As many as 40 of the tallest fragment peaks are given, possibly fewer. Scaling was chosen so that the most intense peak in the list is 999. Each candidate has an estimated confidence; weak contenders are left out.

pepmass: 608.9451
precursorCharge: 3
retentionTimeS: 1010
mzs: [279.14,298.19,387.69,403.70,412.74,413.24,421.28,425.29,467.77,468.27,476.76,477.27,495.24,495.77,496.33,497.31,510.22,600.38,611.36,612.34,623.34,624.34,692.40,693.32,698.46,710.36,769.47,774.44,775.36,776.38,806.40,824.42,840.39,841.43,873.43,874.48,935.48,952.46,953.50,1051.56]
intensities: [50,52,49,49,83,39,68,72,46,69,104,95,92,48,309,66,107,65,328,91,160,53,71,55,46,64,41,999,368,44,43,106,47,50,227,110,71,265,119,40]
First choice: ADHGEISNQVYDAYSR
Confidence: 99%
PTMs: none
Bond coverage: 9 of 15
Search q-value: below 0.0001
Taxon: Nitrosopumilus maritimus
Neutral mass: 1823.813 Da
Marked peaks:
* 387.69 = y6++
* 403.70 = b8-H2O++
* 412.74 = b8++
* 425.29 = y3
* 467.77 = b9-H2O++
* 476.76 = b9++
* 496.33 = y4
* 497.31 = y4 M+1
* 510.22 = b5
* 611.36 = y5
* 612.34 = y5 M+1
* 623.34 = b6
* 624.34 = b6 M+1
* 710.36 = b7
* 774.44 = y6
* 775.36 = y6 M+1
* 806.40 = b8-H2O
* 824.42 = b8
* 873.43 = y7
* 874.48 = y7 M+1
* 935.48 = b9-NH3
* 952.46 = b9
* 953.50 = b9 M+1
* 1051.56 = b10

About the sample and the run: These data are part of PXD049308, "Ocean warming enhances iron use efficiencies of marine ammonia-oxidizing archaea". Sample from Nitrosopumilus maritimus SCM1. Sample details: strain: SCM1; material: whole cells; medium: trace metal clean medium with 1 mM ammonia. The sample was digested using trypsin. Recorded on Orbitrap Fusion. Fragment masses are of low resolution, good to about 0.5 m/z.